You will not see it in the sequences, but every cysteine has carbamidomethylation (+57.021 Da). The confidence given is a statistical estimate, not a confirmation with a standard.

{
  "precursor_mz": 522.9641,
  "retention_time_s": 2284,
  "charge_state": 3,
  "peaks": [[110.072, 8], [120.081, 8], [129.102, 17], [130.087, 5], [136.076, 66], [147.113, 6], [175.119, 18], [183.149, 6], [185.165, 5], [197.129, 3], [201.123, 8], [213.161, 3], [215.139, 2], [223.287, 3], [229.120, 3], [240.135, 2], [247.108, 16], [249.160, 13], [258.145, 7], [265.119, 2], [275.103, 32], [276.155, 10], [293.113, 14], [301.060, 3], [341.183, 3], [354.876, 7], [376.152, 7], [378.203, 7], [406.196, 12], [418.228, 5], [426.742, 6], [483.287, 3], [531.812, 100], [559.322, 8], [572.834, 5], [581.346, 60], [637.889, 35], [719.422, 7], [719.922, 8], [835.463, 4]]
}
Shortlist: {"[Acetyl]-SYIVPIHRPSSIR": "99%"}
PTMs: acetylation on the N-terminus
Calculated mass: 1565.8678 Da
Explained intensity: 77%
Bond coverage: 7 of 12
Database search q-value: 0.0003
Observed mass: 1565.870 Da
Order taken from the database: I6-R8, P9-I12
Assignments:
| m/z | ion |
|---|---|
| 110.072 | imm(H) |
| 136.076 | imm(Y) |
| 175.119 | y_1 |
| 185.165 | int. IV-CO |
| 197.129 | int. VP |
| 201.123 | int. SI |
| 213.161 | int. IV |
| 265.119 | a_2 |
| 275.103 | b_2-H2O |
| 293.113 | b_2 |
| 378.203 | a_3 |
| 406.196 | b_3 |
| 418.228 | y_7-NH3++ |
| 483.287 | y_8++ |
| 531.812 | y_9++ |
| 559.322 | y_5 |
| 572.834 | y_10-NH3++ |
| 581.346 | y_10++ |
| 637.889 | y_11++ |
| 719.422 | y_12++ |
| 719.922 | y_12++ isotope |

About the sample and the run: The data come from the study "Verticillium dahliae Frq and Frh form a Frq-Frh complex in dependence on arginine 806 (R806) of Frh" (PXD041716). The biological source of the sample is Verticillium dahliae JR2. Sample details: strain: JR2; material: mycelium; medium: simulated xylem medium (liquid); time: 2 days. The protease here was trypsin. Data were collected with HCD fragmentation on Q Exactive HF.